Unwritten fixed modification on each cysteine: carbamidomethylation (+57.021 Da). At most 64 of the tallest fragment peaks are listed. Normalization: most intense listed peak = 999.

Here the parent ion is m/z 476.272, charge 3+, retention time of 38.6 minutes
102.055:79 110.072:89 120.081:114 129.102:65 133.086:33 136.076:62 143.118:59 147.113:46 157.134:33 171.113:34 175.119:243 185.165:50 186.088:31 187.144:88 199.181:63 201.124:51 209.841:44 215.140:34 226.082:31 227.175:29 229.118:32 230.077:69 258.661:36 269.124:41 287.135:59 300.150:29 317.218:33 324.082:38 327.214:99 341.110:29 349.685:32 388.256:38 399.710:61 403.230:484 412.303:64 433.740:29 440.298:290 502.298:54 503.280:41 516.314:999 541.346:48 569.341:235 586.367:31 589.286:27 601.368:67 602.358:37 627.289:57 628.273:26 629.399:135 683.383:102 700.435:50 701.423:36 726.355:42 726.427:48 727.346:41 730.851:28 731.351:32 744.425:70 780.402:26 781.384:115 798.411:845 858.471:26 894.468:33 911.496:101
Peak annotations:
y4	516.314
b7	798.411
y3	403.230
b4	440.298
y1	175.119
b5	569.341
y5	629.399
b7-NH3	781.384
b6	683.383
b8	911.496
b3	327.214
imm. E	102.055
y6	744.425
internal ND	230.077
a4	412.303
internal LL-CO	199.181
b7^2+	399.710
internal GL-CO	143.118
y2-NH3	287.135
internal DI-CO	201.124
a5	541.346
y4^2+	258.661
internal GL	171.113
b8-NH3	894.468
internal DI	229.118
internal LL	227.175
y7	858.471
b7-H2O	780.402
Proposed sequence: RGLLENDIIVER
Probability correct: 0.99
PTMs: none; Calculated monoisotopic mass: 1425.7940 Da; Backbone bonds with an ion: 8 of 11; Measured neutral mass: 1425.794 Da; Order not shown by the fragments: R1-L3, V10-E11

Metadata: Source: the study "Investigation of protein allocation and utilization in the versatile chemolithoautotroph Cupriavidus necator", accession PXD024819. Taxonomy: Cupriavidus necator H16. Experimental condition: strain: H16 (DSM 428); genome: GCA_000009285.2; material: whole cells; setting: chemostat steady state; medium: minimal medium, ammonium limitation (fructose carbon source); dilution rate: 0.25 per hour. Enzymatic digestion was performed using trypsin. Instrument used: Q Exactive HF. Fragmentation used: HCD.